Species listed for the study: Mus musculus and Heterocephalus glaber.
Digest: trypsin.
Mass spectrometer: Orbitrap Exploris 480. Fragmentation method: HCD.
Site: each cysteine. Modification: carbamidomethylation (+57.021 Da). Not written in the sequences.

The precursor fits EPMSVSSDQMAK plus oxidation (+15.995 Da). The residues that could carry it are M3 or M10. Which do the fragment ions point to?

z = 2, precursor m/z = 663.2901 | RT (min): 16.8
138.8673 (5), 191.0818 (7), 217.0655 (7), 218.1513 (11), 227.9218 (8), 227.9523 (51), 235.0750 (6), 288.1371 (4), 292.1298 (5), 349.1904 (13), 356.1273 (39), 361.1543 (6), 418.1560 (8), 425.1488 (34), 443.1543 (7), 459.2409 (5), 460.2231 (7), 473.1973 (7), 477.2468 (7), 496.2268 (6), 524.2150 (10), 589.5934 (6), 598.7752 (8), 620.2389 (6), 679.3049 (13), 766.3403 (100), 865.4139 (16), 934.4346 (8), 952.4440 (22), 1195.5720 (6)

Site: M3. Peptide: EPM[Oxidation]SVSSDQMAK. M3 fits y7 at 766.3403, y8 at 865.4139 and y9 at 952.4440; the alternative, M10, fails to.

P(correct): 99%
Fragment matches: 218.1513 [y2]; 349.1904 [y3]; 477.2468 [y4]; 679.3049 [y6]; 766.3403 [y7]; 865.4139 [y8]; 952.4440 [y9]; 598.7752 [y11(2+)]; 459.2409 [y4-H2O]; 460.2231 [y4-NH3]; 934.4346 [y9-H2O]; 356.1273 [b3-H2O]; 443.1543 [b4-H2O]; 217.0655 [internal M[Oxidation]S-H2O]; 235.0750 [internal M[Oxidation]S]; 418.1560 [internal SSDQ]